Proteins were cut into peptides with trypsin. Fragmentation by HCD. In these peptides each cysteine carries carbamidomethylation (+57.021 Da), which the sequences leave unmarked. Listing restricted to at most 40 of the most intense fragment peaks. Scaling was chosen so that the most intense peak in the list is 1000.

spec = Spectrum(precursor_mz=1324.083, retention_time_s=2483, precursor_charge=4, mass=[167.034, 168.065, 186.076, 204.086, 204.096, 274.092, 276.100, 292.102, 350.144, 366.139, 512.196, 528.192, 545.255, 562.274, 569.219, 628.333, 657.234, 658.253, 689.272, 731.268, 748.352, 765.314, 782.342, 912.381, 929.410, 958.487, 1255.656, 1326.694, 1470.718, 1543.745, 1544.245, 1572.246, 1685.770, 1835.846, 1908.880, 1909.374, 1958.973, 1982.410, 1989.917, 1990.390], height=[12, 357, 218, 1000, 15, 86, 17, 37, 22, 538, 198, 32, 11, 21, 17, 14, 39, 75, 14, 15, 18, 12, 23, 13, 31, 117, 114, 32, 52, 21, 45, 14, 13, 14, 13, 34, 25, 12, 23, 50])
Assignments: 204.086 HexNAc, 366.139 HexHexNAc, 168.065 HexNAc-2H2O, 186.076 HexNAc-H2O, 958.487 y(8), 1255.656 y(11), 1470.718 Y1 2+, 528.192 Hex2HexNAc, 1326.694 y(12), 929.410 b(8), 782.342 b(7), 562.274 y(5), 748.352 y(6), 628.333 y(11) 2+, 1572.246 Y2 2+, 912.381 b(8)-NH3, 765.314 b(7)-NH3
Likeliest peptide: NPNNDQVFPNGTLAPSIPIWGGSWR, glycosylated (about 2556 Da of glycan, composition uncertain), 90%